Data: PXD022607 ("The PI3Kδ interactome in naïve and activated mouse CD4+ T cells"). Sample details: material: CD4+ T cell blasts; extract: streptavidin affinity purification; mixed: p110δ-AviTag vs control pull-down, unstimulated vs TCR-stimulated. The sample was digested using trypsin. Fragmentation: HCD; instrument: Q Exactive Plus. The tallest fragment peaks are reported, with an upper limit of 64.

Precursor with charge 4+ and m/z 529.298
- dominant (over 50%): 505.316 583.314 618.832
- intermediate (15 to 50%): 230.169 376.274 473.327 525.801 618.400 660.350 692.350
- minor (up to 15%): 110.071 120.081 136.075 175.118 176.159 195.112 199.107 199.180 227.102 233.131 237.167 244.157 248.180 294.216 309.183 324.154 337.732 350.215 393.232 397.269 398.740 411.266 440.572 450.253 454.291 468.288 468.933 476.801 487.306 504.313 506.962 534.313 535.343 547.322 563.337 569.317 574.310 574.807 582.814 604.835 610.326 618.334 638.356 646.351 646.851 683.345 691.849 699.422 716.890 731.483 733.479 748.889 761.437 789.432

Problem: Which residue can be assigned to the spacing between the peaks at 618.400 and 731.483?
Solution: The residue matching the gap of 113.083 is leucine or isoleucine (L/I), residue mass 113.084.

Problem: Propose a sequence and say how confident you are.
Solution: [TMT6plex]-K[TMT6plex]SFNDDAM[Oxidation]LIEK[TMT6plex]
Match confidence: near certain, 99%
Other candidates: none

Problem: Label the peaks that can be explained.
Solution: Imm-F = 120.081; tag ion = 230.169; y2-H2O^2 = 244.157; b1^2 = 294.216; b2^2 = 337.732; y1 = 376.274; b3^2 = 411.266; b4^2 = 468.288; y2-H2O = 487.306; y2 = 505.316; b5^2 = 525.801; b6-H2O^2 = 574.310; b6-NH3^2 = 574.807; b6^2 = 583.314; y3 = 618.400; b7^2 = 618.832; b8-H2O^2 = 683.345; b8^2 = 692.350; y4 = 731.483; b9^2 = 748.889

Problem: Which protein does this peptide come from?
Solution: Methylcrotonoyl-CoA carboxylase subunit alpha, mitochondrial (Mccc1, Q99MR8), residues 233 to 244.

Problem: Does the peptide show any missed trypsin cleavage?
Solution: 1, located after K1.